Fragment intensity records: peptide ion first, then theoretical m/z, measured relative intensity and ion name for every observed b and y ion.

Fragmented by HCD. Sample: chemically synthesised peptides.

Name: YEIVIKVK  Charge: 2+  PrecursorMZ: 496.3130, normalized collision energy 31
| 293.113 | 100.0 | [b(2)],
| 699.513 | 91.0 | [y(6)],
| 586.429 | 51.0 | [y(5)],
| 487.360 | 29.0 | [y(4)],
| 828.555 | 25.0 | [y(7)],
| 406.197 | 17.0 | [b(3)],
| 374.276 | 16.0 | [y(3)],
| 350.260 | 9.0 | [y(6)++],
| 147.113 | 7.0 | [y(1)],
| 246.181 | 7.0 | [y(2)],
| 505.266 | 6.0 | [b(4)],
| 414.781 | 3.0 | [y(7)++],
| 845.513 | 3.0 | [b(7)],
| 618.350 | 1.0 | [b(5)]

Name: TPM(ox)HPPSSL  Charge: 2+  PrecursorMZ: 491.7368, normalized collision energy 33
| 500.271 | 100.0 | [y(5)],
| 441.213 | 42.0 | [y(8)++],
| 219.134 | 34.0 | [y(2)],
| 132.102 | 30.0 | [y(1)],
| 483.202 | 29.0 | [b(4)],
| 403.219 | 15.0 | [y(4)],
| 784.366 | 11.0 | [y(7)],
| 110.071 | 9.0 | [immonium H],
| 199.108 | 9.0 | [b(2)],
| 382.673 | 8.0 | [b(7)++],
| 580.255 | 8.0 | [b(5)],
| 881.419 | 8.0 | [y(8)],
| 637.330 | 6.0 | [y(6)],
| 764.340 | 6.0 | [b(7)],
| 851.372 | 6.0 | [b(8)],
| 306.166 | 3.0 | [y(3)],
| 290.631 | 2.0 | [b(5)++],
| 346.143 | 2.0 | [b(3)],
| 426.189 | 2.0 | [b(8)++],
| 339.157 | 1.0 | [b(6)++],
| 677.308 | 1.0 | [b(6)]

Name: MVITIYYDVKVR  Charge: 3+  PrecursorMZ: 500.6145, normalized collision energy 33
| 942.504 | 100.0 | [y(7)],
| 779.441 | 71.0 | [y(6)],
| 231.116 | 57.0 | [b(2)],
| 471.756 | 52.0 | [y(7)++],
| 616.378 | 43.0 | [y(5)],
| 578.822 | 33.0 | [y(9)++],
| 528.298 | 29.0 | [y(8)++],
| 1055.588 | 27.0 | [y(8)],
| 175.119 | 19.0 | [y(1)],
| 635.364 | 19.0 | [y(10)++],
| 1156.636 | 17.0 | [y(9)],
| 402.282 | 15.0 | [y(3)],
| 390.224 | 12.0 | [y(6)++],
| 251.179 | 8.0 | [y(4)++],
| 274.187 | 8.0 | [y(2)],
| 344.200 | 4.0 | [b(3)],
| 308.692 | 3.0 | [y(5)++],
| 684.898 | 1.0 | [y(11)++]

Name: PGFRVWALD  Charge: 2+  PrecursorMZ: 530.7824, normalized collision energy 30
| 814.436 | 100.0 | [b(7)],
| 407.722 | 72.0 | [b(7)++],
| 247.129 | 28.0 | [y(2)],
| 372.203 | 19.0 | [b(6)++],
| 464.264 | 18.0 | [b(8)++],
| 743.399 | 18.0 | [b(6)],
| 963.505 | 18.0 | [y(8)],
| 134.045 | 11.0 | [y(1)],
| 927.520 | 11.0 | [b(8)],
| 557.319 | 9.0 | [b(5)],
| 458.251 | 6.0 | [b(4)],
| 906.483 | 6.0 | [y(7)],
| 155.081 | 5.0 | [b(2)],
| 318.166 | 2.0 | [y(3)],
| 759.415 | 2.0 | [y(6)]

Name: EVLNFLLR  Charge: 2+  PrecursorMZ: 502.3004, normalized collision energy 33
| 775.482 | 100.0 | [y(6)],
| 662.398 | 92.0 | [y(5)],
| 548.355 | 57.0 | [y(4)],
| 401.287 | 31.0 | [y(3)],
| 288.203 | 26.0 | [y(2)],
| 229.118 | 23.0 | [b(2)],
| 175.119 | 21.0 | [y(1)],
| 874.551 | 2.0 | [y(7)],
| 342.202 | 1.0 | [b(3)]

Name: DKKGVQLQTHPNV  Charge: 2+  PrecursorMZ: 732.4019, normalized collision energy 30
| 329.182 | 100.0 | [y(3)],
| 610.841 | 51.0 | [y(11)++],
| 1135.622 | 40.0 | [b(10)],
| 1092.580 | 39.0 | [y(10)],
| 674.888 | 37.0 | [y(12)++],
| 244.129 | 18.0 | [b(2)],
| 673.862 | 15.0 | [b(12)++],
| 936.490 | 15.0 | [y(8)],
| 372.224 | 13.0 | [b(3)],
| 232.129 | 12.0 | [y(2)],
| 528.314 | 12.0 | [b(5)],
| 568.315 | 12.0 | [b(10)++],
| 808.431 | 12.0 | [y(7)],
| 466.241 | 10.0 | [y(4)],
| 695.347 | 10.0 | [y(6)],
| 567.289 | 9.0 | [y(5)],
| 616.841 | 9.0 | [b(11)++],
| 429.246 | 8.0 | [b(4)],
| 1035.558 | 8.0 | [y(9)],
| 656.373 | 7.0 | [b(6)],
| 1220.675 | 7.0 | [y(11)],
| 769.457 | 6.0 | [b(7)],
| 897.515 | 5.0 | [b(8)],
| 998.563 | 5.0 | [b(9)]

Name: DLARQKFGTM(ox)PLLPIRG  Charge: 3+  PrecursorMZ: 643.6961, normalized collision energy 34
| 765.498 | 100.0 | [y(7)],
| 442.277 | 49.0 | [y(4)],
| 555.361 | 35.0 | [y(5)],
| 668.445 | 15.0 | [y(6)],
| 383.253 | 12.0 | [y(7)++],
| 712.410 | 10.0 | [b(6)],
| 229.118 | 8.0 | [b(2)],
| 584.315 | 6.0 | [b(5)],
| 456.257 | 5.0 | [b(4)],
| 582.795 | 5.0 | [b(10)++],
| 430.243 | 4.0 | [b(7)++],
| 859.478 | 4.0 | [b(7)],
| 916.500 | 4.0 | [b(8)],
| 456.770 | 3.0 | [y(8)++],
| 458.754 | 3.0 | [b(8)++],
| 912.534 | 3.0 | [y(8)],
| 1017.548 | 3.0 | [b(9)],
| 221.642 | 2.0 | [y(4)++],
| 232.140 | 2.0 | [y(2)],
| 300.155 | 2.0 | [b(3)],
| 345.224 | 2.0 | [y(3)],
| 509.277 | 2.0 | [b(9)++],
| 687.864 | 2.0 | [b(12)++],
| 744.406 | 2.0 | [b(13)++],
| 1164.583 | 2.0 | [b(10)],
| 631.322 | 1.0 | [b(11)++],
| 850.985 | 1.0 | [y(15)++]

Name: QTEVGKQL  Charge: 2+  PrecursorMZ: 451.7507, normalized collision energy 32
| 445.277 | 100.0 | [y(4)],
| 260.160 | 54.0 | [y(2)],
| 544.345 | 40.0 | [y(5)],
| 132.102 | 31.0 | [y(1)],
| 386.203 | 30.0 | [b(7)++],
| 230.114 | 24.0 | [b(2)],
| 643.341 | 23.0 | [b(6)],
| 673.388 | 19.0 | [y(6)],
| 388.255 | 16.0 | [y(3)],
| 774.436 | 9.0 | [y(7)],
| 771.400 | 6.0 | [b(7)]